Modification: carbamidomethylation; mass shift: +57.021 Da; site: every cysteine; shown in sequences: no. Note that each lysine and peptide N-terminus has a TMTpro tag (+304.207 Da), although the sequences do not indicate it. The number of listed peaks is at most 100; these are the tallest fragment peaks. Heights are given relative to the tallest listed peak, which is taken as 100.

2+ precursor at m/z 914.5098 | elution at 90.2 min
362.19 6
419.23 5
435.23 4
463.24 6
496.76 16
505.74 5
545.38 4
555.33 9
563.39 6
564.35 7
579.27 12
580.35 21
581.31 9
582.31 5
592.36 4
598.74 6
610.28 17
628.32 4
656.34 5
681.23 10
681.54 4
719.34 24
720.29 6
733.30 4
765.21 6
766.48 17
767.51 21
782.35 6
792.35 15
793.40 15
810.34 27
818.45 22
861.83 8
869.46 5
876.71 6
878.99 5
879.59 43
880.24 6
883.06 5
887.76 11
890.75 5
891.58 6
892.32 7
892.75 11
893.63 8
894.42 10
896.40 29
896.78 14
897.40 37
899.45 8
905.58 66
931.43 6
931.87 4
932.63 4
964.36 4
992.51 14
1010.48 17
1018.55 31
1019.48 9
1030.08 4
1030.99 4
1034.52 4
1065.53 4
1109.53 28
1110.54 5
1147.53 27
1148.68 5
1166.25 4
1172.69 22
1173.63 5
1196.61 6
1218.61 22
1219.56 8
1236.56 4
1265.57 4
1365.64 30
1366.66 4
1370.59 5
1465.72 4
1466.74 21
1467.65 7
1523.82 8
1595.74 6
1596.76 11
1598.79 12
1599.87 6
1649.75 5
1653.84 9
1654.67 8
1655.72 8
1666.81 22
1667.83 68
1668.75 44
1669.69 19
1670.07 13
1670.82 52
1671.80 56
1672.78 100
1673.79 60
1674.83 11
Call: GTFAESIVSSSLLGR
Reliability: firm
Alternative assignments: nothing close
Theoretical neutral mass: 1827.0063 Da
Error: -0.7 ppm
Share of listed intensity explained: 37%
Backbone bonds with an ion: 13 of 14
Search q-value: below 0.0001
Explained peaks: 362.19: b_1; 435.23: a_2; 463.24: b_2; 545.38: y_5; 592.36: b_3-H2O; 610.28: b_3; 681.23: b_4; 719.34: y_7; 720.29: y_7 isotope; 782.35: a_5; 792.35: b_5-H2O; 810.34: b_5; 818.45: y_8; 869.46: a_6; 897.40: b_6; 905.58: prec-H2O++; 931.43: y_9; 992.51: b_7-H2O; 1010.48: b_7; 1018.55: y_10; 1019.48: y_10 isotope; 1109.53: b_8; 1110.54: b_8 isotope; 1147.53: y_11; 1148.68: y_11 isotope; 1196.61: b_9; 1218.61: y_12; 1219.56: y_12 isotope; 1265.57: b_10-H2O; 1365.64: y_13; 1366.66: y_13 isotope; 1370.59: b_11; 1465.72: b_12-H2O; 1466.74: y_14; 1467.65: y_14 isotope; 1596.76: b_13; 1653.84: b_14; 1654.67: b_14 isotope

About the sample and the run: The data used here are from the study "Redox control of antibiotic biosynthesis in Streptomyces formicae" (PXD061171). Sample source (organism): Streptomyces formicae. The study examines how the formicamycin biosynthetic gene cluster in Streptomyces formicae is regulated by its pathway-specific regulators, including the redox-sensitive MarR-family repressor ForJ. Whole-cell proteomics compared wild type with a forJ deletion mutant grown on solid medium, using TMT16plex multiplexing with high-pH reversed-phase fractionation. The peptides come from proteins digested with trypsin. Peptides were fragmented with CID and the spectra were recorded on Orbitrap Eclipse. Low-resolution MS/MS; allow 0.5 m/z on fragment masses.